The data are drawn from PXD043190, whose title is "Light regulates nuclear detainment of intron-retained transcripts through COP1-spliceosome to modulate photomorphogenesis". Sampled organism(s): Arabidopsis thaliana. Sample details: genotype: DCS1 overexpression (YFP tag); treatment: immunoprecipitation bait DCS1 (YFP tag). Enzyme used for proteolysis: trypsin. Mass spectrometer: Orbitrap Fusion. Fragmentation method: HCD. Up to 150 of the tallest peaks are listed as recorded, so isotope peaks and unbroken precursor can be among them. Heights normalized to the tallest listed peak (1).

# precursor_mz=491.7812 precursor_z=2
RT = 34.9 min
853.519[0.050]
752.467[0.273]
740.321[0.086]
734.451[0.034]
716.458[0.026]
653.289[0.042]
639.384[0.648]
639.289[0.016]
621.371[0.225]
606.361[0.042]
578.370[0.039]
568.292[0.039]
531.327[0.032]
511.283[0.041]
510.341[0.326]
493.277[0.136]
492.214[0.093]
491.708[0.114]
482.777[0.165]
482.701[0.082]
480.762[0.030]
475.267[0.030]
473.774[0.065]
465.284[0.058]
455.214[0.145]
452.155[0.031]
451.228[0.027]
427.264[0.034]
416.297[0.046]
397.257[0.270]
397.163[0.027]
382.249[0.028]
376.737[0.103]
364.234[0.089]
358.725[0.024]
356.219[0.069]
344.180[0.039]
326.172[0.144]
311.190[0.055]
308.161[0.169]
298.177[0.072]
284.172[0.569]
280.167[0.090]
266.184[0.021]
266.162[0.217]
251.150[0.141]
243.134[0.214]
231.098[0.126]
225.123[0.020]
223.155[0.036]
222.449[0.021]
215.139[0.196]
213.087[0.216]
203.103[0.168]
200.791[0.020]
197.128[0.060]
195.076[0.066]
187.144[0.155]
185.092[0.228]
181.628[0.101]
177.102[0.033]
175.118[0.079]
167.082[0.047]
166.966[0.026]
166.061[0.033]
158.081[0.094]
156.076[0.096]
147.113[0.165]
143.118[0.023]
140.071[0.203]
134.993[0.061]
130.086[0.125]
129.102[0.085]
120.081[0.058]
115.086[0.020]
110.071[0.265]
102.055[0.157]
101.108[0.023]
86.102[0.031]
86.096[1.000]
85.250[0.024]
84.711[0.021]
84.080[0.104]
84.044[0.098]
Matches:
  ETIEIIHK (99%)
Modifications: none
Chemical formula: C44H75N11O14
Calculated monoisotopic mass: 981.5495 Da
Matched intensity: 72%
Residues the ladder does not order: none
Peak identities: 84.044 -> Imm-E-H2O; 84.080 -> Imm-K-NH3; 86.096 -> Imm-L/I; 101.108 -> Imm-K; 102.055 -> a1+; 110.071 -> Imm-H; 129.102 -> y1-H2O+; 130.086 -> y1-NH3+; 147.113 -> y1+; 187.144 -> TI-CO internal; 197.128 -> TI-H2O internal; 203.103 -> a2+; 213.087 -> b2-H2O+; 215.139 -> TI internal; 223.155 -> IH-CO internal; 225.123 -> IE-H2O internal; 231.098 -> b2+; 243.134 -> IE internal; 251.150 -> IH internal; 266.162 -> y2-H2O+; 284.172 -> y2+; 311.190 -> y5-H2O++; 326.172 -> b3-H2O+; 344.180 -> b3+; 356.219 -> IEI internal; 364.234 -> IIH internal; 376.737 -> y6++; 397.257 -> y3+; 427.264 -> y7++; 455.214 -> b4-H2O+; 482.777 -> prec-H2O++; 493.277 -> EIIH internal; 510.341 -> y4+; 621.371 -> y5-H2O+; 639.384 -> y5+; 734.451 -> y6-H2O+; 752.467 -> y6+; 853.519 -> y7+